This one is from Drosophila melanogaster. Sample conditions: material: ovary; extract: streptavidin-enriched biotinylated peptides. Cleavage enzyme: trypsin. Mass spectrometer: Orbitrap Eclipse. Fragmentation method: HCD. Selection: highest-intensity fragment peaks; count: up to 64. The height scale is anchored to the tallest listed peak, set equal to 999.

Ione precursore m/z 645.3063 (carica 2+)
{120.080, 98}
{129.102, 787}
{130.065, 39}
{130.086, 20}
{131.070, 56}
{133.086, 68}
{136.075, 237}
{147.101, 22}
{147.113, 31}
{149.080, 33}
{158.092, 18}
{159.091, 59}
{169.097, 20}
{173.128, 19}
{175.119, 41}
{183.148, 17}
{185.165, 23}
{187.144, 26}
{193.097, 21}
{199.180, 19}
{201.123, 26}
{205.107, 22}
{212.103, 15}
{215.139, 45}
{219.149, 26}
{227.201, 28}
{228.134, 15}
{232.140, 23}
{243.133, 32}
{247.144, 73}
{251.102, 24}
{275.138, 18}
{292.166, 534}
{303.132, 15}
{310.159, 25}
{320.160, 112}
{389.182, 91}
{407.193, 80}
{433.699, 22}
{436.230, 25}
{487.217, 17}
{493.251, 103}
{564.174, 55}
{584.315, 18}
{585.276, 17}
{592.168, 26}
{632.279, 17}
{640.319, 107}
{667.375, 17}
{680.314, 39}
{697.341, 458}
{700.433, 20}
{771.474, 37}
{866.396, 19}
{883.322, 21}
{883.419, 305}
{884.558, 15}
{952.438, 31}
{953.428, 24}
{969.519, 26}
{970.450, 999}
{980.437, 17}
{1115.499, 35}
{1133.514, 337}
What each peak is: {"y1+ +R": 175.119, "y2+ +G": 232.140, "y4+ +GF": 436.230, "y5+ +G": 493.251, "y6+ +F": 640.319, "y7+ +G": 697.341, "y8+ +W": 883.419, "y9+ +S": 970.450, "y10+ +Y": 1133.514, "b2+ +(cam)-VY": 320.160, "b3+ +S": 407.193, "b10+": 1115.499, "y1-NH3+": 158.092, "y7-NH3+": 680.314, "y8-NH3+": 866.396, "y8-NH3++": 433.699, "y9-H2O+": 952.438, "y9-NH3+": 953.428, "b3-H2O+": 389.182, "b5-H2O+": 632.279, "a1+": 129.102, "a2+": 292.166, "internal YS": 251.102, "Imm-F": 120.080, "Imm-Y": 136.075, "Imm-W": 159.091}
Peptide call: (cam)-VYSWGFGGFGR (prob. 0.80) / none of these (prob. 0.20)
Observed mass: 1288.598 Da